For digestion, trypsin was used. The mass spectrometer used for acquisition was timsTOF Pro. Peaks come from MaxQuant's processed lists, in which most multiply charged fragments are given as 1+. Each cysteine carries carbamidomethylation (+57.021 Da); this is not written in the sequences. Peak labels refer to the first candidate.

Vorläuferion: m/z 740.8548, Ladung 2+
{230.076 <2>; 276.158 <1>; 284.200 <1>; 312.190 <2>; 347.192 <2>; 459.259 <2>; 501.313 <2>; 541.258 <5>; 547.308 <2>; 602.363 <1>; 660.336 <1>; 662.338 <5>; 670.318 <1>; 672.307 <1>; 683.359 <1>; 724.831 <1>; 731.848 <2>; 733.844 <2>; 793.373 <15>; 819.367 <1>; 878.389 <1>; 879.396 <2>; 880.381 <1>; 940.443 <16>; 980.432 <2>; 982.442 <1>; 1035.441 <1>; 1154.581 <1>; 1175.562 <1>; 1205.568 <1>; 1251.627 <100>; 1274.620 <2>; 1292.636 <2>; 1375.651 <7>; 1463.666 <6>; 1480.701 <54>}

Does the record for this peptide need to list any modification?
Yes. The peptide carries the following: hydroxyisobutyrylation on K4.

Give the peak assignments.
y(2) 276.158
y(3) 347.192
y(5) 547.308
y(6) 662.338
y(7) 793.373
y(8) 940.443
y(9) 1154.581
y(10) 1251.627
b(2) 230.076
b(4) 541.258
b(6) 819.367
b(8) 1035.441
b(5)-H2O 670.318
p-H2O++ 731.848
p 1480.701
internal PK[+86.0368] 312.190
internal PK[+86.0368]F 459.259

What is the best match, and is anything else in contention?
DNPK[+86.0368]FMDTVAEK
ID confidence: 90%